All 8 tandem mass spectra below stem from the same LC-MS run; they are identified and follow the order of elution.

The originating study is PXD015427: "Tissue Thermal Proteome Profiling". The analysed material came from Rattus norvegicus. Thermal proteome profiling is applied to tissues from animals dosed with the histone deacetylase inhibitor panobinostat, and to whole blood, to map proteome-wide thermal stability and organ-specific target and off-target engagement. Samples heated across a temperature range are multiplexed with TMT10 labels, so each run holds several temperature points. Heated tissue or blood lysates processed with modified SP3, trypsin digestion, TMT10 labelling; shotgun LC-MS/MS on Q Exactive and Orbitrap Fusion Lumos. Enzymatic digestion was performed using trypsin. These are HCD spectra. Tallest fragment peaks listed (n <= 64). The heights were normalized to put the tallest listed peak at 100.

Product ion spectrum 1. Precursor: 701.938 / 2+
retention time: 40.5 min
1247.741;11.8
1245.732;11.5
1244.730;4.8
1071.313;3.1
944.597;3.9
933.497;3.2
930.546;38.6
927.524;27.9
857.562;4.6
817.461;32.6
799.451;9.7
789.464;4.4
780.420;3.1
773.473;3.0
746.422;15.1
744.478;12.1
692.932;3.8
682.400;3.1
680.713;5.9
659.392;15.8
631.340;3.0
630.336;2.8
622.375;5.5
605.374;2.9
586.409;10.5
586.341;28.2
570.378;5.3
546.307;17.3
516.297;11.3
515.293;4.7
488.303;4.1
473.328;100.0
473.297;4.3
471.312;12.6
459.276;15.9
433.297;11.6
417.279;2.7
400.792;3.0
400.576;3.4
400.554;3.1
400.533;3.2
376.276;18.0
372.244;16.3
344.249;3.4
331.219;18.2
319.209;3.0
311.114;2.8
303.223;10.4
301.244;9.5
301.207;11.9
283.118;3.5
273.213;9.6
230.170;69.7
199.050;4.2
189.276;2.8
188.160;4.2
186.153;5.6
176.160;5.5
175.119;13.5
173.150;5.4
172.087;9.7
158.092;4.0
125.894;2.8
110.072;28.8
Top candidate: [TMT6plex]-TQSLSALPK[TMT6plex]
Match confidence: 99%
Fragment matches:
1247.741;11.8 (n/a)
1245.732;11.5 (n/a)
1244.730;4.8 (n/a)
1071.313;3.1 (n/a)
944.597;3.9 (y7)
933.497;3.2 (n/a)
930.546;38.6 (b7)
927.524;27.9 (n/a)
857.562;4.6 (y6)
817.461;32.6 (b6)
799.451;9.7 (b6-H2O)
789.464;4.4 (a6)
780.420;3.1 (n/a)
773.473;3.0 (n/a)
746.422;15.1 (b5)
744.478;12.1 (y5)
692.932;3.8 (precursor-H2O++)
682.400;3.1 (n/a)
680.713;5.9 (n/a)
659.392;15.8 (b4)
631.340;3.0 (n/a)
630.336;2.8 (n/a)
622.375;5.5 (n/a)
605.374;2.9 (n/a)
586.409;10.5 (y3)
586.341;28.2 (n/a)
570.378;5.3 (n/a)
546.307;17.3 (b3)
516.297;11.3 (n/a)
515.293;4.7 (n/a)
488.303;4.1 (n/a)
473.328;100.0 (y2)
473.297;4.3 (n/a)
471.312;12.6 (n/a)
459.276;15.9 (b2)
433.297;11.6 (n/a)
417.279;2.7 (n/a)
400.792;3.0 (n/a)
400.576;3.4 (n/a)
400.554;3.1 (n/a)
400.533;3.2 (n/a)
376.276;18.0 (y1)
372.244;16.3 (n/a)
344.249;3.4 (n/a)
331.219;18.2 (b1)
319.209;3.0 (n/a)
311.114;2.8 (n/a)
303.223;10.4 (a1)
301.244;9.5 (n/a)
301.207;11.9 (n/a)
283.118;3.5 (n/a)
273.213;9.6 (n/a)
230.170;69.7 (whole tag)
199.050;4.2 (n/a)
189.276;2.8 (n/a)
188.160;4.2 (n/a)
186.153;5.6 (n/a)
176.160;5.5 (n/a)
175.119;13.5 (n/a)
173.150;5.4 (n/a)
172.087;9.7 (n/a)
158.092;4.0 (n/a)
125.894;2.8 (n/a)
110.072;28.8 (n/a)

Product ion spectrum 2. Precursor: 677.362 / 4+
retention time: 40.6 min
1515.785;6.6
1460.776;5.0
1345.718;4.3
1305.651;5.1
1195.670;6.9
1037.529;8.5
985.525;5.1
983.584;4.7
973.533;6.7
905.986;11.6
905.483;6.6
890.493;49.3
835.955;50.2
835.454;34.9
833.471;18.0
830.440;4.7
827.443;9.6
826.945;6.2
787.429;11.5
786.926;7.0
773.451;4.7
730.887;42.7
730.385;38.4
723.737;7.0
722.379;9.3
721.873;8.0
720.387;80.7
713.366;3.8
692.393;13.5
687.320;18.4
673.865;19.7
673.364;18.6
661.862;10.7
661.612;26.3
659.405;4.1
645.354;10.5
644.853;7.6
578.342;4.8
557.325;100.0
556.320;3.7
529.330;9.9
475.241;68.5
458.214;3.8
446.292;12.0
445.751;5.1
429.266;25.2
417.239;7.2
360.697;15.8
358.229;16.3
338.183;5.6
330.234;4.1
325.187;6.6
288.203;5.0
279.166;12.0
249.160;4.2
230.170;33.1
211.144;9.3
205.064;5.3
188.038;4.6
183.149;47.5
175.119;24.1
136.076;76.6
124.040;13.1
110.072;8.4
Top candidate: [TMT6plex]-QAQYLGM[Oxidation]PINGPFK[TMT6plex]PDHYR
Match confidence: 99%
Fragment matches:
1515.785;6.6 (b12)
1460.776;5.0 (n/a)
1345.718;4.3 (y9)
1305.651;5.1 (n/a)
1195.670;6.9 (n/a)
1037.529;8.5 (b7)
985.525;5.1 (n/a)
983.584;4.7 (n/a)
973.533;6.7 (b7-CH4SO)
905.986;11.6 (n/a)
905.483;6.6 (n/a)
890.493;49.3 (b6)
835.955;50.2 (y12++ 13C)
835.454;34.9 (y12++)
833.471;18.0 (b5)
830.440;4.7 (n/a)
827.443;9.6 (y12-NH3++ 13C)
826.945;6.2 (y12-NH3++)
787.429;11.5 (y11++ 13C)
786.926;7.0 (y11++)
773.451;4.7 (n/a)
730.887;42.7 (y10++ 13C)
730.385;38.4 (y10++)
723.737;7.0 (n/a)
722.379;9.3 (y10-NH3++ 13C)
721.873;8.0 (y10-NH3++)
720.387;80.7 (b4)
713.366;3.8 (n/a)
692.393;13.5 (a4)
687.320;18.4 (y5)
673.865;19.7 (y9++ 13C)
673.364;18.6 (y9++)
661.862;10.7 (n/a)
661.612;26.3 (n/a)
659.405;4.1 (int GPFK[TMT6plex])
645.354;10.5 (y8++ 13C)
644.853;7.6 (y8++)
578.342;4.8 (n/a)
557.325;100.0 (b3)
556.320;3.7 (n/a)
529.330;9.9 (a3)
475.241;68.5 (y3)
458.214;3.8 (y3-NH3)
446.292;12.0 (n/a)
445.751;5.1 (n/a)
429.266;25.2 (b2)
417.239;7.2 (n/a)
360.697;15.8 (n/a)
358.229;16.3 (b1)
338.183;5.6 (y2)
330.234;4.1 (a1)
325.187;6.6 (int PIN)
288.203;5.0 (n/a)
279.166;12.0 (n/a)
249.160;4.2 (n/a)
230.170;33.1 (whole tag)
211.144;9.3 (int PI)
205.064;5.3 (int GM[Oxidation])
188.038;4.6 (n/a)
183.149;47.5 (int PI-CO)
175.119;24.1 (y1)
136.076;76.6 (imm(Y))
124.040;13.1 (n/a)
110.072;8.4 (imm(H))

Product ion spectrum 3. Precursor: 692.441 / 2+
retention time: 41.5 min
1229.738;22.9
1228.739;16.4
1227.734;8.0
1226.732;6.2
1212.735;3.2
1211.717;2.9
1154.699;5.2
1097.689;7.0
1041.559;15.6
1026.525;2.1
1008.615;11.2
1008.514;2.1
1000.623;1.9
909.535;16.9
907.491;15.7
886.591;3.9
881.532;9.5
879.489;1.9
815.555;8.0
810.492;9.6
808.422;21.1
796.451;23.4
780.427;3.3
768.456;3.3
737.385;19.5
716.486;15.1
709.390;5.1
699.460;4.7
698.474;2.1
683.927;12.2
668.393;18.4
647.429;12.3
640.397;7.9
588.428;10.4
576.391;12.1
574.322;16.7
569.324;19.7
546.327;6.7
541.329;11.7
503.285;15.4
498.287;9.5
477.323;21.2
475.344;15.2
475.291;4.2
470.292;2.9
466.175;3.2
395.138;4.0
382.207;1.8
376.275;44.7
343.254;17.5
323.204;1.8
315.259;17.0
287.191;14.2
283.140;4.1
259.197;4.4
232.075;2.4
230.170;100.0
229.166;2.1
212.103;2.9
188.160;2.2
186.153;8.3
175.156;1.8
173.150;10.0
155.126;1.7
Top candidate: [TMT6plex]-GPNAVQLVK[TMT6plex]
Match confidence: 99%
Fragment matches:
1229.738;22.9 (n/a)
1228.739;16.4 (n/a)
1227.734;8.0 (n/a)
1226.732;6.2 (n/a)
1212.735;3.2 (n/a)
1211.717;2.9 (n/a)
1154.699;5.2 (n/a)
1097.689;7.0 (y8)
1041.559;15.6 (n/a)
1026.525;2.1 (n/a)
1008.615;11.2 (n/a)
1008.514;2.1 (n/a)
1000.623;1.9 (n/a)
909.535;16.9 (b7)
907.491;15.7 (n/a)
886.591;3.9 (y6)
881.532;9.5 (n/a)
879.489;1.9 (n/a)
815.555;8.0 (y5)
810.492;9.6 (n/a)
808.422;21.1 (n/a)
796.451;23.4 (b6)
780.427;3.3 (n/a)
768.456;3.3 (a6)
737.385;19.5 (n/a)
716.486;15.1 (y4)
709.390;5.1 (n/a)
699.460;4.7 (y4-NH3)
698.474;2.1 (y4-H2O)
683.927;12.2 (precursor-NH3++)
668.393;18.4 (b5)
647.429;12.3 (n/a)
640.397;7.9 (a5)
588.428;10.4 (y3)
576.391;12.1 (n/a)
574.322;16.7 (n/a)
569.324;19.7 (b4)
546.327;6.7 (n/a)
541.329;11.7 (a4)
503.285;15.4 (n/a)
498.287;9.5 (b3)
477.323;21.2 (n/a)
475.344;15.2 (y2)
475.291;4.2 (n/a)
470.292;2.9 (a3)
466.175;3.2 (n/a)
395.138;4.0 (n/a)
382.207;1.8 (int PNAV)
376.275;44.7 (y1)
343.254;17.5 (n/a)
323.204;1.8 (n/a)
315.259;17.0 (n/a)
287.191;14.2 (b1)
283.140;4.1 (int PNA)
259.197;4.4 (a1)
232.075;2.4 (n/a)
230.170;100.0 (whole tag)
229.166;2.1 (n/a)
212.103;2.9 (n/a)
188.160;2.2 (n/a)
186.153;8.3 (n/a)
175.156;1.8 (n/a)
173.150;10.0 (n/a)
155.126;1.7 (n/a)

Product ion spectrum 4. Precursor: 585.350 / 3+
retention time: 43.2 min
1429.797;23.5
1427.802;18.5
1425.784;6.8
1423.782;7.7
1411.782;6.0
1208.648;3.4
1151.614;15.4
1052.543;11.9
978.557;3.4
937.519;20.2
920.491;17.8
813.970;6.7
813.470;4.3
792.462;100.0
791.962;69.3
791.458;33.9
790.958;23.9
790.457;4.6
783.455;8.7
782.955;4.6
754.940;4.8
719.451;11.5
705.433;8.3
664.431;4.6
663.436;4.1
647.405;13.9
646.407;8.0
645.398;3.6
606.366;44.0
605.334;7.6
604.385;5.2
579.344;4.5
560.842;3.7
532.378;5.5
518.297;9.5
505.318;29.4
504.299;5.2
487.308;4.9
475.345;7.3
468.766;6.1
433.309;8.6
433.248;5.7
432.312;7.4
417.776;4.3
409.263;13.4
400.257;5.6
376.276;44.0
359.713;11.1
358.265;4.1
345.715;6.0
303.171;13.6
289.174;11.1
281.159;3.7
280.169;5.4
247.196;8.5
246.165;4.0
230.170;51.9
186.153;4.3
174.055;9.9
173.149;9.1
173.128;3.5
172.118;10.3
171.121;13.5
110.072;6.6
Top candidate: [TMT6plex]-HTHLFALTEVK[TMT6plex]
Match confidence: 90%
Fragment matches:
1429.797;23.5 (n/a)
1427.802;18.5 (n/a)
1425.784;6.8 (n/a)
1423.782;7.7 (n/a)
1411.782;6.0 (n/a)
1208.648;3.4 (n/a)
1151.614;15.4 (n/a)
1052.543;11.9 (n/a)
978.557;3.4 (n/a)
937.519;20.2 (n/a)
920.491;17.8 (n/a)
813.970;6.7 (n/a)
813.470;4.3 (n/a)
792.462;100.0 (n/a)
791.962;69.3 (n/a)
791.458;33.9 (n/a)
790.958;23.9 (n/a)
790.457;4.6 (n/a)
783.455;8.7 (n/a)
782.955;4.6 (n/a)
754.940;4.8 (n/a)
719.451;11.5 (n/a)
705.433;8.3 (y4)
664.431;4.6 (n/a)
663.436;4.1 (n/a)
647.405;13.9 (n/a)
646.407;8.0 (n/a)
645.398;3.6 (n/a)
606.366;44.0 (n/a)
605.334;7.6 (b3)
604.385;5.2 (y3)
579.344;4.5 (precursor-H2O+++)
560.842;3.7 (n/a)
532.378;5.5 (n/a)
518.297;9.5 (n/a)
505.318;29.4 (n/a)
504.299;5.2 (n/a)
487.308;4.9 (n/a)
475.345;7.3 (y2)
468.766;6.1 (b6++)
433.309;8.6 (n/a)
433.248;5.7 (b5++)
432.312;7.4 (n/a)
417.776;4.3 (n/a)
409.263;13.4 (n/a)
400.257;5.6 (n/a)
376.276;44.0 (y1)
359.713;11.1 (b4++)
358.265;4.1 (y1-H2O)
345.715;6.0 (n/a)
303.171;13.6 (b3++)
289.174;11.1 (n/a)
281.159;3.7 (n/a)
280.169;5.4 (n/a)
247.196;8.5 (n/a)
246.165;4.0 (n/a)
230.170;51.9 (whole tag)
186.153;4.3 (n/a)
174.055;9.9 (n/a)
173.149;9.1 (n/a)
173.128;3.5 (n/a)
172.118;10.3 (n/a)
171.121;13.5 (n/a)
110.072;6.6 (imm(H))

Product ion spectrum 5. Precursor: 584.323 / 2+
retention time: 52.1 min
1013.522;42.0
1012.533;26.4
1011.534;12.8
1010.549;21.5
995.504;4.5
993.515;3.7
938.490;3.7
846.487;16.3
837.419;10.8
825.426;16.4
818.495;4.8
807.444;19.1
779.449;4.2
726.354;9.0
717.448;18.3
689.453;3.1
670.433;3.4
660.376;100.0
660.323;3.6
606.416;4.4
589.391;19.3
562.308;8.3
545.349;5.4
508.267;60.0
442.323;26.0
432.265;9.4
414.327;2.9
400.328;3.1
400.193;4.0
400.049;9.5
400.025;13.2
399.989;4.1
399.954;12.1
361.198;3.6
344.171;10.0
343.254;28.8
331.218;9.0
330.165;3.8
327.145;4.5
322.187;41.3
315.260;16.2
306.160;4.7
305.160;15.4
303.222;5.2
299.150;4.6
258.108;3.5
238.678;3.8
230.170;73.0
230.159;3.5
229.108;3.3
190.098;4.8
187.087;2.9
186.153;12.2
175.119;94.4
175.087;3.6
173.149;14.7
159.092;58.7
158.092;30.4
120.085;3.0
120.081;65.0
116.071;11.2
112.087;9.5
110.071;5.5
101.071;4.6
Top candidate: [TMT6plex]-TTLDFWR
Match confidence: 98%
Fragment matches:
1013.522;42.0 (n/a)
1012.533;26.4 (n/a)
1011.534;12.8 (n/a)
1010.549;21.5 (n/a)
995.504;4.5 (n/a)
993.515;3.7 (b6)
938.490;3.7 (n/a)
846.487;16.3 (n/a)
837.419;10.8 (y6)
825.426;16.4 (n/a)
818.495;4.8 (n/a)
807.444;19.1 (b5)
779.449;4.2 (a5)
726.354;9.0 (n/a)
717.448;18.3 (n/a)
689.453;3.1 (n/a)
670.433;3.4 (n/a)
660.376;100.0 (b4)
660.323;3.6 (n/a)
606.416;4.4 (n/a)
589.391;19.3 (n/a)
562.308;8.3 (n/a)
545.349;5.4 (b3)
508.267;60.0 (y3)
442.323;26.0 (n/a)
432.265;9.4 (b2)
414.327;2.9 (n/a)
400.328;3.1 (n/a)
400.193;4.0 (n/a)
400.049;9.5 (n/a)
400.025;13.2 (n/a)
399.989;4.1 (n/a)
399.954;12.1 (n/a)
361.198;3.6 (y2)
344.171;10.0 (y2-NH3)
343.254;28.8 (n/a)
331.218;9.0 (b1)
330.165;3.8 (int TLD)
327.145;4.5 (n/a)
322.187;41.3 (n/a)
315.260;16.2 (n/a)
306.160;4.7 (n/a)
305.160;15.4 (n/a)
303.222;5.2 (a1)
299.150;4.6 (n/a)
258.108;3.5 (n/a)
238.678;3.8 (n/a)
230.170;73.0 (whole tag)
230.159;3.5 (n/a)
229.108;3.3 (n/a)
190.098;4.8 (n/a)
187.087;2.9 (n/a)
186.153;12.2 (n/a)
175.119;94.4 (y1)
175.087;3.6 (n/a)
173.149;14.7 (n/a)
159.092;58.7 (imm(W))
158.092;30.4 (y1-NH3)
120.085;3.0 (n/a)
120.081;65.0 (imm(F))
116.071;11.2 (n/a)
112.087;9.5 (imm(R-NH3))
110.071;5.5 (n/a)
101.071;4.6 (n/a)

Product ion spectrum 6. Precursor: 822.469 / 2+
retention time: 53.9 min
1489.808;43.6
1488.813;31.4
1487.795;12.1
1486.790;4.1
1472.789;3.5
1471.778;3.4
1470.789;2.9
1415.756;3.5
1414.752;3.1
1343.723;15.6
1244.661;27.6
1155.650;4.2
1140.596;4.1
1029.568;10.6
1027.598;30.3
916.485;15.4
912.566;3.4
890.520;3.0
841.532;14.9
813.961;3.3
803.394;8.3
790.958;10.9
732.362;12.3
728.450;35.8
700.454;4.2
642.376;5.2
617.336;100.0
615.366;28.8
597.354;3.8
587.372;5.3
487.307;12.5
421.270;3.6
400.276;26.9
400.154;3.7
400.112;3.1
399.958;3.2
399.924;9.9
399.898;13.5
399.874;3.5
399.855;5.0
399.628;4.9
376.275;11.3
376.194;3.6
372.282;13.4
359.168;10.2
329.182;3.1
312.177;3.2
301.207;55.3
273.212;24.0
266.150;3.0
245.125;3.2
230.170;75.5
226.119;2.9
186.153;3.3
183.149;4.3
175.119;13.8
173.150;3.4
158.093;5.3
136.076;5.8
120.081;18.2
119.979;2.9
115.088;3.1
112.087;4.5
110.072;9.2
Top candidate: [TMT6plex]-AVSQLIADAGIGGSR
Match confidence: 99%
Fragment matches:
1489.808;43.6 (n/a)
1488.813;31.4 (n/a)
1487.795;12.1 (n/a)
1486.790;4.1 (n/a)
1472.789;3.5 (n/a)
1471.778;3.4 (n/a)
1470.789;2.9 (n/a)
1415.756;3.5 (n/a)
1414.752;3.1 (n/a)
1343.723;15.6 (y14)
1244.661;27.6 (y13)
1155.650;4.2 (b10)
1140.596;4.1 (y12-NH3)
1029.568;10.6 (y11)
1027.598;30.3 (b8)
916.485;15.4 (y10)
912.566;3.4 (b7)
890.520;3.0 (n/a)
841.532;14.9 (b6)
813.961;3.3 (precursor-NH3++)
803.394;8.3 (y9)
790.958;10.9 (n/a)
732.362;12.3 (y8)
728.450;35.8 (b5)
700.454;4.2 (a5)
642.376;5.2 (n/a)
617.336;100.0 (y7)
615.366;28.8 (b4)
597.354;3.8 (b4-H2O)
587.372;5.3 (a4)
487.307;12.5 (b3)
421.270;3.6 (n/a)
400.276;26.9 (b2)
400.154;3.7 (n/a)
400.112;3.1 (n/a)
399.958;3.2 (n/a)
399.924;9.9 (n/a)
399.898;13.5 (n/a)
399.874;3.5 (n/a)
399.855;5.0 (n/a)
399.628;4.9 (n/a)
376.275;11.3 (n/a)
376.194;3.6 (y4)
372.282;13.4 (a2)
359.168;10.2 (y4-NH3)
329.182;3.1 (int SQL)
312.177;3.2 (n/a)
301.207;55.3 (b1)
273.212;24.0 (a1)
266.150;3.0 (n/a)
245.125;3.2 (y2-NH3)
230.170;75.5 (whole tag)
226.119;2.9 (n/a)
186.153;3.3 (n/a)
183.149;4.3 (n/a)
175.119;13.8 (y1)
173.150;3.4 (n/a)
158.093;5.3 (y1-NH3)
136.076;5.8 (n/a)
120.081;18.2 (n/a)
119.979;2.9 (n/a)
115.088;3.1 (n/a)
112.087;4.5 (imm(R-NH3))
110.072;9.2 (n/a)

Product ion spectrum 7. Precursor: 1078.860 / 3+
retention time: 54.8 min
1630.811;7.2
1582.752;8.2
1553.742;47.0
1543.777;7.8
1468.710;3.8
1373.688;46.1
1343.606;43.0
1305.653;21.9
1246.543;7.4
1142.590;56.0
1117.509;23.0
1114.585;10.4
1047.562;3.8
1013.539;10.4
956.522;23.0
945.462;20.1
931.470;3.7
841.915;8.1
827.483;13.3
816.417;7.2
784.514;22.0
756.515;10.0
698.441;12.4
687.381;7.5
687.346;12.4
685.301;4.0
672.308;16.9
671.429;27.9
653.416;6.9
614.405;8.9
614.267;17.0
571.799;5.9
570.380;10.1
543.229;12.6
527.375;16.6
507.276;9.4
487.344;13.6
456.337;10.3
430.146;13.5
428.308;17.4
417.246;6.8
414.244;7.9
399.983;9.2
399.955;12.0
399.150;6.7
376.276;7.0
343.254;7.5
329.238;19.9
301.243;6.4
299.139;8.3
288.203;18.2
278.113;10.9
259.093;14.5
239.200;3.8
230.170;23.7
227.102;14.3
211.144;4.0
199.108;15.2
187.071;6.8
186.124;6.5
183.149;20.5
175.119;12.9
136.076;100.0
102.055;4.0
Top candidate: [TMT6plex]-LLNQEEGEYYNVPIPEGDEEGNVELR
Match confidence: 99%
Fragment matches:
1630.811;7.2 (n/a)
1582.752;8.2 (b11)
1553.742;47.0 (y14)
1543.777;7.8 (n/a)
1468.710;3.8 (b10)
1373.688;46.1 (n/a)
1343.606;43.0 (y12)
1305.653;21.9 (b9)
1246.543;7.4 (y11)
1142.590;56.0 (b8)
1117.509;23.0 (y10)
1114.585;10.4 (n/a)
1047.562;3.8 (n/a)
1013.539;10.4 (b7)
956.522;23.0 (b6)
945.462;20.1 (y8)
931.470;3.7 (n/a)
841.915;8.1 (n/a)
827.483;13.3 (b5)
816.417;7.2 (y7)
784.514;22.0 (n/a)
756.515;10.0 (n/a)
698.441;12.4 (b4)
687.381;7.5 (y6)
687.346;12.4 (n/a)
685.301;4.0 (n/a)
672.308;16.9 (y12++)
671.429;27.9 (n/a)
653.416;6.9 (n/a)
614.405;8.9 (n/a)
614.267;17.0 (n/a)
571.799;5.9 (n/a)
570.380;10.1 (b3)
543.229;12.6 (n/a)
527.375;16.6 (n/a)
507.276;9.4 (n/a)
487.344;13.6 (n/a)
456.337;10.3 (b2)
430.146;13.5 (n/a)
428.308;17.4 (n/a)
417.246;6.8 (y3)
414.244;7.9 (n/a)
399.983;9.2 (n/a)
399.955;12.0 (n/a)
399.150;6.7 (int PEGD)
376.276;7.0 (n/a)
343.254;7.5 (b1)
329.238;19.9 (n/a)
301.243;6.4 (n/a)
299.139;8.3 (n/a)
288.203;18.2 (y2)
278.113;10.9 (int YN)
259.093;14.5 (int EE)
239.200;3.8 (n/a)
230.170;23.7 (whole tag)
227.102;14.3 (int PE)
211.144;4.0 (int PI)
199.108;15.2 (int PE-CO)
187.071;6.8 (int EG)
186.124;6.5 (n/a)
183.149;20.5 (int PI-CO)
175.119;12.9 (y1)
136.076;100.0 (imm(Y))
102.055;4.0 (imm(E))

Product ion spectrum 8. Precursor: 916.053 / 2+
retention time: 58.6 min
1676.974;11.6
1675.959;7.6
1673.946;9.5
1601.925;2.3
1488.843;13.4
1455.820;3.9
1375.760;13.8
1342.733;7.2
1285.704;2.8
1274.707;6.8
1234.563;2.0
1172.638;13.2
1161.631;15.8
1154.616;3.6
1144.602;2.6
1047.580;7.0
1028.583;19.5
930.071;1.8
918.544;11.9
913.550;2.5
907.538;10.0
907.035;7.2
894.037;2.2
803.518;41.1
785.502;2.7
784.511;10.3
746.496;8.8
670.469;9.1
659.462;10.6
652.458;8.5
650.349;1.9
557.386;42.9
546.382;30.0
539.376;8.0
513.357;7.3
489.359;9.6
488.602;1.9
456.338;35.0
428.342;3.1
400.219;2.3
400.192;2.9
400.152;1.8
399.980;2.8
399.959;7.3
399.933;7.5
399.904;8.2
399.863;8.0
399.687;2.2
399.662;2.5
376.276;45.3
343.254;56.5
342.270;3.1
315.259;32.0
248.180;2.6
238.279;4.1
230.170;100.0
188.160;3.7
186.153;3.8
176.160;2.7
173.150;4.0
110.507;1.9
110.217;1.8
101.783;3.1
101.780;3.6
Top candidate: [TMT6plex]-ILTINEDGSLGLK[TMT6plex]
Match confidence: 99%
Fragment matches:
1676.974;11.6 (n/a)
1675.959;7.6 (n/a)
1673.946;9.5 (n/a)
1601.925;2.3 (n/a)
1488.843;13.4 (y12)
1455.820;3.9 (b12)
1375.760;13.8 (y11)
1342.733;7.2 (b11)
1285.704;2.8 (n/a)
1274.707;6.8 (y10)
1234.563;2.0 (n/a)
1172.638;13.2 (b9)
1161.631;15.8 (y9)
1154.616;3.6 (b9-H2O)
1144.602;2.6 (y9-NH3)
1047.580;7.0 (y8)
1028.583;19.5 (b7)
930.071;1.8 (n/a)
918.544;11.9 (y7)
913.550;2.5 (b6)
907.538;10.0 (precursor-NH3++)
907.035;7.2 (precursor-H2O++)
894.037;2.2 (n/a)
803.518;41.1 (y6)
785.502;2.7 (y6-H2O)
784.511;10.3 (b5)
746.496;8.8 (y5)
670.469;9.1 (b4)
659.462;10.6 (y4)
652.458;8.5 (b4-H2O)
650.349;1.9 (n/a)
557.386;42.9 (b3)
546.382;30.0 (y3)
539.376;8.0 (b3-H2O)
513.357;7.3 (n/a)
489.359;9.6 (y2)
488.602;1.9 (n/a)
456.338;35.0 (b2)
428.342;3.1 (a2)
400.219;2.3 (n/a)
400.192;2.9 (n/a)
400.152;1.8 (n/a)
399.980;2.8 (n/a)
399.959;7.3 (n/a)
399.933;7.5 (n/a)
399.904;8.2 (n/a)
399.863;8.0 (n/a)
399.687;2.2 (n/a)
399.662;2.5 (n/a)
376.276;45.3 (y1)
343.254;56.5 (b1)
342.270;3.1 (n/a)
315.259;32.0 (a1)
248.180;2.6 (n/a)
238.279;4.1 (n/a)
230.170;100.0 (whole tag)
188.160;3.7 (n/a)
186.153;3.8 (n/a)
176.160;2.7 (n/a)
173.150;4.0 (n/a)
110.507;1.9 (n/a)
110.217;1.8 (n/a)
101.783;3.1 (n/a)
101.780;3.6 (n/a)